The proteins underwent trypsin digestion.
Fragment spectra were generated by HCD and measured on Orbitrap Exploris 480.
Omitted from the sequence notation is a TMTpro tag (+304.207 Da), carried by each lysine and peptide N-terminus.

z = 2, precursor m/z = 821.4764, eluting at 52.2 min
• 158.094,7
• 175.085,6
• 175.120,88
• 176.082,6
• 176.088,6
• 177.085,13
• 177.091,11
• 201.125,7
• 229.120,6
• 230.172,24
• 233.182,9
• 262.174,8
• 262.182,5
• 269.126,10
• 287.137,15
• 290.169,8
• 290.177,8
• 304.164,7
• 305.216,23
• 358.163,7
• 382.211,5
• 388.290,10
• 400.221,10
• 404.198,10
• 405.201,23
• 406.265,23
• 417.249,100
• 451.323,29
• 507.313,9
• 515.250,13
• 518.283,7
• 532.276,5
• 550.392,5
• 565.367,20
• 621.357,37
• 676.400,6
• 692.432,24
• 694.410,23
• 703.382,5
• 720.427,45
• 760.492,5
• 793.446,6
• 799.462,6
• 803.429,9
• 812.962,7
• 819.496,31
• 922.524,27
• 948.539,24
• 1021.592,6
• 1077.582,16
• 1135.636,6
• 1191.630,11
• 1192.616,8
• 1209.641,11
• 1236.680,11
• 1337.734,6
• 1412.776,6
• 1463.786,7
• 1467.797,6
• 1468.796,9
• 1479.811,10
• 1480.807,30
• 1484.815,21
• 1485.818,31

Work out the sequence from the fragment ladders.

Precursor (2+) at m/z 821.4764: neutral mass 1640.938 Da.

y ions, from the C-terminus, starting at water plus a proton (19.018):
y1 451.323: +432.305 = K(+304.21)
y2 565.367: +114.044 = N
y3 694.410: +129.043 = E
y5 922.524: +228.114 = a gap that fits D + L/I, or E + V (order open)
y6 1021.592: +99.068 = V
y7 1135.636: +114.044 = N
y8 1236.680: +101.044 = T
Final y -> MH+: 405.27 = T with the terminal +304.21

Reading the b ions from the N-terminus, with a proton (1.007) as the start:
b1 406.265: +405.258 = T with the terminal +304.21
b2 507.313: +101.048 = T
b3 621.357: +114.044 = N
b4 720.427: +99.070 = V
b5 819.496: +99.069 = V
b6 948.539: +129.043 = E
b7 1077.582: +129.043 = E
b8 1191.630: +114.048 = N
What is left from the last b ion to MH+ less water: 432.30 = K(+304.21)

Assigned peptide TTNVVEENK, theoretical mass 1640.923 Da.

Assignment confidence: very high, 99%
Marked peaks: y1 at 451.323; y2 at 565.367; y3 at 694.410; y5 at 922.524; y6 at 1021.592; y7 at 1135.636; y8 at 1236.680; b1 at 406.265; b2 at 507.313; b3 at 621.357; b4 at 720.427; b5 at 819.496; b6 at 948.539; b7 at 1077.582; b8 at 1191.630; y3-H2O at 676.400; a4 at 692.432; prec-NH3²⁺ at 812.962; int(VEE) at 358.163; tag ion at 305.216